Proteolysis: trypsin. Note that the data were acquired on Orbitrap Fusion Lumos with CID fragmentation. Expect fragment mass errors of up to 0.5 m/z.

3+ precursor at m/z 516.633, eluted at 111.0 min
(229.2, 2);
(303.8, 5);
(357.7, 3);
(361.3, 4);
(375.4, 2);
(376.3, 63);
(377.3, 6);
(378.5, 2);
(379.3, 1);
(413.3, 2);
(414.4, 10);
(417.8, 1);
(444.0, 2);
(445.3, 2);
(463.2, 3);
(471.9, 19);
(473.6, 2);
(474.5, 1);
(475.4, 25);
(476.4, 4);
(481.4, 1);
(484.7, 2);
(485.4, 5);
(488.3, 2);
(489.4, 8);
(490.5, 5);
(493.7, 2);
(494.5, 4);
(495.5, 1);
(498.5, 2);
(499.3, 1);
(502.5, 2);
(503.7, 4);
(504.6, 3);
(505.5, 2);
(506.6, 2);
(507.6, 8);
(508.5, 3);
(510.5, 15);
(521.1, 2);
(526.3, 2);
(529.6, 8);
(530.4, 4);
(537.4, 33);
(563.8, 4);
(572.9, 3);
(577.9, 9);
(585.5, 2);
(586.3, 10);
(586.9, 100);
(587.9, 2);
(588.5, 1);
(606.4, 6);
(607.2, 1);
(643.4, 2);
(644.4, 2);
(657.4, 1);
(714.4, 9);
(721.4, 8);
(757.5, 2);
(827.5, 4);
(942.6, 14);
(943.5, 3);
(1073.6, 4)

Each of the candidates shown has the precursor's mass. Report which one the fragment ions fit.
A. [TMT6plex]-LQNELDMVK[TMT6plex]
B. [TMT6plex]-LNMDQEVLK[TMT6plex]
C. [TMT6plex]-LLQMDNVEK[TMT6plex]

A, [TMT6plex]-LQNELDMVK[TMT6plex]. b and y ions that find a matching peak: 12 for A, 3 for B and 2 for C.

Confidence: 99%
Matched peaks: 303.8 y3++; 357.7 b4++; 361.3 y4++; 376.3 y1; 377.3 y1 M+1; 414.4 b5++; 471.9 b6++; 475.4 y2; 476.4 y2 M+1; 530.4 y7-H2O++; 537.4 b7++; 577.9 b8-H2O++; 585.5 b3; 586.9 b8++; 606.4 y3; 607.2 y3 M+1; 714.4 b4; 721.4 y4; 827.5 b5; 942.6 b6; 943.5 b6 M+1; 1073.6 b7